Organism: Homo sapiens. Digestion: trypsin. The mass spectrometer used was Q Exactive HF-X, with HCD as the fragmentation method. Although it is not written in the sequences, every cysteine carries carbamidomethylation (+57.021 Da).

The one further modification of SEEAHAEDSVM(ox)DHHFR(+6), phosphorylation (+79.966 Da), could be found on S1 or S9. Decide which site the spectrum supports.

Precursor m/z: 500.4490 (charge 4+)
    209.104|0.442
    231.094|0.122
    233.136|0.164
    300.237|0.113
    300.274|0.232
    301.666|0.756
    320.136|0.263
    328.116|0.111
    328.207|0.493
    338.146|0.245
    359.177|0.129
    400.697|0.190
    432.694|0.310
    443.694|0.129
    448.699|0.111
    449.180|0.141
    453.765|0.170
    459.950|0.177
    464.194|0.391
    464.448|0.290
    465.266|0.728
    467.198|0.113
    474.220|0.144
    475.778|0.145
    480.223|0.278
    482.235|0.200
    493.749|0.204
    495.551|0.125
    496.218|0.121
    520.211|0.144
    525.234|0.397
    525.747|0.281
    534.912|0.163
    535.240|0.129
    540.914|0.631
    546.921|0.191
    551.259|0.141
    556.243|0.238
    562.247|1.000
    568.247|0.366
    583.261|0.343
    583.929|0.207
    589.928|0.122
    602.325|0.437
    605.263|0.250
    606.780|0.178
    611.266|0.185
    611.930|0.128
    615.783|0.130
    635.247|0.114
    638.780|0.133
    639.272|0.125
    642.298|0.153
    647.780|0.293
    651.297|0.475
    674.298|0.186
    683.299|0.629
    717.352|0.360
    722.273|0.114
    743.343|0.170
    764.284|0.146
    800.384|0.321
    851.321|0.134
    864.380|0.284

With the modification on S1 there is a fit to y13+++ at 525.234, y14+++ at 568.247 and y11++ at 683.299; with it on S9 there is not. Site assignment: S1 (S(ph)EEAHAEDSVM(ox)DHHFR(+6)).

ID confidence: 99%
Annotated peaks: 209.104 = internal AH, 233.136 = y3++, 301.666 = y4++, 320.136 = internal EAH-H2O, 328.116 = b3-H3PO4, 328.207 = y2, 338.146 = internal EAH, 359.177 = y5++, 400.697 = y6-CH4SO++, 432.694 = y6++, 465.266 = y3, 482.235 = y7++, 493.749 = y8-CH4SO++, 525.234 = y13+++, 525.747 = y8++, 551.259 = y9-CH4SO++, 568.247 = y14+++, 583.261 = y9++, 602.325 = y4, 611.266 = y15+++, 615.783 = y10-CH4SO++, 638.780 = y10-H2O++, 639.272 = y10-NH3++, 647.780 = y10++, 651.297 = y11-CH4SO++, 674.298 = y11-H2O++, 683.299 = y11++, 717.352 = y5, 800.384 = y6-CH4SO, 851.321 = b8-H3PO4, 864.380 = y6